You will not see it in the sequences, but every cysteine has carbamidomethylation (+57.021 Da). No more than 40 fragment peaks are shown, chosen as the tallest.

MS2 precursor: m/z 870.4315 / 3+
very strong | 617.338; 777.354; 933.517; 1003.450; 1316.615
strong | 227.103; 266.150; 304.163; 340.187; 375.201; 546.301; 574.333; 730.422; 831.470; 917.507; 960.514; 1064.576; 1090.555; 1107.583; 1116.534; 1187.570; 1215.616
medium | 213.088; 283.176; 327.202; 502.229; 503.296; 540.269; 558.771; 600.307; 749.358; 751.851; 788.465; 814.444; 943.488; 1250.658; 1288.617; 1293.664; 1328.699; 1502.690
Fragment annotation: 227.103 = int PE | 304.163 = y2 | 340.187 = int PEL | 375.201 = y3 | 502.229 = b9++ | 540.269 = int PELAE | 546.301 = y4 | 558.771 = b10++ | 600.307 = y5-NH3 | 617.338 = y5 | 730.422 = y6 | 749.358 = a7 | 751.851 = b13++ | 777.354 = b7 | 814.444 = y7-NH3 | 831.470 = y7 | 943.488 = y8-NH3 | 960.514 = y8 | 1003.450 = b9 | 1090.555 = y9-NH3 | 1107.583 = y9 | 1116.534 = b10 | 1187.570 = b11 | 1288.617 = a12 | 1293.664 = y10 | 1316.615 = b12 | 1502.690 = b13
Best hit: TARDEGFPELAEWFETLAK[Carbamyl]AER - very likely
Modified residues: carbamylation on K19 | Elemental formula: C116H173N31O38 | Calculated monoisotopic mass: 2608.2558 Da | Share of listed intensity explained: 74% | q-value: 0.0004 | Organism: Candidatus Nitrospira | Measured neutral mass: 2608.273 Da | Residues whose order the peaks leave open: T1-F7, P8-E9, E21-R22

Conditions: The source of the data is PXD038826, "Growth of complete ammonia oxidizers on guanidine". The sample was prepared from Candidatus Nitrospira inopinata. The proteins had been digested by trypsin. Mass spectrometer: Q Exactive HF. Fragmentation method: HCD.